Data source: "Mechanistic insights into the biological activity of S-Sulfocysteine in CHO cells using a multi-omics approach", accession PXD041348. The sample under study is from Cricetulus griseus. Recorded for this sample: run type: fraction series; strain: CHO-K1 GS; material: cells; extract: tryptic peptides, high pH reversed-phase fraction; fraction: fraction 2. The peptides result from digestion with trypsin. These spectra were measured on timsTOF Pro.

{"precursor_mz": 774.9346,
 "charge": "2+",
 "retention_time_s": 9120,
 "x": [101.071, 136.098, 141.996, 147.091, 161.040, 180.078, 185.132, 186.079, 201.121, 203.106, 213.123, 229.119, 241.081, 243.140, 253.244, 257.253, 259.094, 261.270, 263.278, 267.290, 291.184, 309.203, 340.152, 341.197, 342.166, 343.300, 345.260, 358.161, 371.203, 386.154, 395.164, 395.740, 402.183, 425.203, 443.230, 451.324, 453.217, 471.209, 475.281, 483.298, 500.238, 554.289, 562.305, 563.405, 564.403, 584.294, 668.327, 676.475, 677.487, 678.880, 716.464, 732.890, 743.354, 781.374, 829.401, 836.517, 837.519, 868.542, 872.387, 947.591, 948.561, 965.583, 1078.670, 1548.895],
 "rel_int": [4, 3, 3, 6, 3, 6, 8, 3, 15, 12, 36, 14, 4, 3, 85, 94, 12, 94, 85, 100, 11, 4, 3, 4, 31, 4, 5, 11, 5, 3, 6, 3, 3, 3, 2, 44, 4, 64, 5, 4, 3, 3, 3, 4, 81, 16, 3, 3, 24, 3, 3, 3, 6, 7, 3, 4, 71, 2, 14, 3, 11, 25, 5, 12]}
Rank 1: [Acetyl]-AVEELQC[Carbamidomethyl]IIK[TMTpro] [99%]
Modifications: acetylation on the N-terminus, carbamidomethylation on C7 and a TMTpro tag on K10 | Molecular formula: C62[13C]7H118N14[15N]2O21S | Calculated mass: 1547.8554 Da | Share of listed intensity explained: 41% | Backbone bonds with an ion: 8 of 9 | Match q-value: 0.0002 | Protein match: Glomulin isoform X1 (Glmn, A0A9J7GB95) | Species: Cricetulus griseus | Observed mass: 1547.855 Da | Residues the ladder does not order: A1-V2
Peaks accounted for: y1 at 451.324, y2 at 564.403, y3 at 677.487, y4 at 837.519, y5 at 965.583, y5++ at 483.298, y6 at 1078.670, b2 at 213.123, b3 at 342.166, b4 at 471.209, b5 at 584.294, b7 at 872.387, y5-NH3 at 948.561, a2 at 185.132, internal VEE-H2O at 340.152, internal VEE at 358.161, internal LQC[Carbamidomethyl] at 402.183, internal EELQ at 500.238, Q immonium at 101.071